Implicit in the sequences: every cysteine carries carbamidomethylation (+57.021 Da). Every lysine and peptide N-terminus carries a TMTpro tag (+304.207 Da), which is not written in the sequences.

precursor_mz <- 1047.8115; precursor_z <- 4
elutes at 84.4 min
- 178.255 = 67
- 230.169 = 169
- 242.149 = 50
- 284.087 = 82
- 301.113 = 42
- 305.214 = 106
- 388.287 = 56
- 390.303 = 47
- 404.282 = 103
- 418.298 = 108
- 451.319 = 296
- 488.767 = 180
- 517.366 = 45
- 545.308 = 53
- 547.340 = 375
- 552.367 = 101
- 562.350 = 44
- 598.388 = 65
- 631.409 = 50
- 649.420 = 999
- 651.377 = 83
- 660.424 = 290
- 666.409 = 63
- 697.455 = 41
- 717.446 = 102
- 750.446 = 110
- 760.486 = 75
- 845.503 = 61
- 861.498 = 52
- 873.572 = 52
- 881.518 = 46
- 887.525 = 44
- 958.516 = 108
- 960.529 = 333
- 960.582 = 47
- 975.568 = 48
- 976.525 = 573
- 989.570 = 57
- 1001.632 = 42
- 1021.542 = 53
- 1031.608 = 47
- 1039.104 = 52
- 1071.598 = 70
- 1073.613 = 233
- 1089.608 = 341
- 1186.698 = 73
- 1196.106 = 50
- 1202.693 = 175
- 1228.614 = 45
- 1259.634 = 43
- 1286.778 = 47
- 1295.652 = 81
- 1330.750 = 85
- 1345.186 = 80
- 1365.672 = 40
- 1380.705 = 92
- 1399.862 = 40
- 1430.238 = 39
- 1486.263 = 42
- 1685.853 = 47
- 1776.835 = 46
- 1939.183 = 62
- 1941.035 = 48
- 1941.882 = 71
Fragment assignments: -
Peptide matches: no peptide assigned

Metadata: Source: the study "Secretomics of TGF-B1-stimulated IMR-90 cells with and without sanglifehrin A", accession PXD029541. In terms of species, the sample is from Homo sapiens. Peptides were produced with trypsin as the protease.